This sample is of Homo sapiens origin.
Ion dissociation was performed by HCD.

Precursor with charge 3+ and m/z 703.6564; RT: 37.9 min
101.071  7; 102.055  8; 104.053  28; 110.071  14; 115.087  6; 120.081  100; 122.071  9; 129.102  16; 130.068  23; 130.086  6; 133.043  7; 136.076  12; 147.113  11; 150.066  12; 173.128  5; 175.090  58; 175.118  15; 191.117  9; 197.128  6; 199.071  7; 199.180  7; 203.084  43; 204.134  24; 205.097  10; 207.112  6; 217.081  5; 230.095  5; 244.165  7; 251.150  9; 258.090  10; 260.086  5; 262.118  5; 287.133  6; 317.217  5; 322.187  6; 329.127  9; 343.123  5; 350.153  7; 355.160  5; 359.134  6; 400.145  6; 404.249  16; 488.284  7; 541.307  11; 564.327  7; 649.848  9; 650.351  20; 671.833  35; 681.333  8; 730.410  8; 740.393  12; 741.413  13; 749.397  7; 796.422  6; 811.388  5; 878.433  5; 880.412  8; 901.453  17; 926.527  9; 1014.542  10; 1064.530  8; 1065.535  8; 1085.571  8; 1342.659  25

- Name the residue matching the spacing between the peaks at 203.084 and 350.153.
  A residue mass of 147.068, that of phenylalanine (F), matches the observed gap of 147.069.

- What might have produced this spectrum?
  * MAFGGSSEPC[+57.0215]ALC[+57.0215]SLHSIGK [99%]

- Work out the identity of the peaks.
  147.113 = y1, 204.134 = y2, 317.217 = y3, 404.249 = y4, 541.307 = y5, 901.453 = y8, 1014.542 = y9, 1085.571 = y10, 1342.659 = y12, 671.833 = y12(2+), 880.412 = y17(2+), 203.084 = b2, 350.153 = b3, 129.102 = y1-H2O, 130.086 = y1-NH3, 175.090 = a2, 199.071 = int SE-H2O, 205.097 = int FG, 217.081 = int SE, 230.095 = int PC[+57.0215]-CO, 251.150 = int LH, 258.090 = int PC[+57.0215], 262.118 = int FGG, 329.127 = int PC[+57.0215]A, 102.055 = imm E, 104.053 = imm M, 110.071 = imm H, 120.081 = imm F, 133.043 = imm C(cam)

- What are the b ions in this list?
  b2 and b3.

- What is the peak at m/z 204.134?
  m/z 204.134: y2, the last 2 residues (GK), charge 1+.